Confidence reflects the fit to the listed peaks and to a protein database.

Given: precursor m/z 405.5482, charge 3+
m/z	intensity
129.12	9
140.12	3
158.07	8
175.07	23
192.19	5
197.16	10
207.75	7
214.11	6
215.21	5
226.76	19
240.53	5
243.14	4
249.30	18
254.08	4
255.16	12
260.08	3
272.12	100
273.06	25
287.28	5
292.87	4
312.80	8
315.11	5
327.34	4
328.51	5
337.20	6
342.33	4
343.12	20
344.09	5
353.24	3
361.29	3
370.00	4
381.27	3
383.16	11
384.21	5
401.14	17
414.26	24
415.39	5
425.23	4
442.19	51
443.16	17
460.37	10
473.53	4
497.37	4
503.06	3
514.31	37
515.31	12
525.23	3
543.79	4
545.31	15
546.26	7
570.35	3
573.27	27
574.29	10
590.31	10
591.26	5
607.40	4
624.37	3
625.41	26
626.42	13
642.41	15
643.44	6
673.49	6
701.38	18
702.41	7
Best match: GREVMQIEPR, probability 99%
Formula: C50H87N17O16S
Theoretical neutral mass: 1213.6237 Da
Backbone bonds with an ion: 8 of 9
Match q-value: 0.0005
Order taken from the database: G1-R2
Peaks accounted for:
272.12  y2
442.19  b4
514.31  y4
573.27  b5
175.07  y1
343.12  b3
701.38  b6
443.16  b4 isotope
401.14  y3
642.41  y5
255.16  y2-NH3
515.31  y4 isotope
383.16  y3-H2O
574.29  b5 isotope
158.07  y1-NH3
702.41  b6 isotope
214.11  b2
643.44  y5 isotope
315.11  a3
254.08  y2-H2O

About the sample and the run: The sample under study is from Methylorubrum extorquens PA1. Sample conditions: strain: PA1; material: bacterial cells; setting: in planta (Arabidopsis thaliana phyllosphere). Protein cleavage by trypsin. Acquisition: HCD on Orbitrap Fusion. Expect fragment mass errors of up to 0.5 m/z.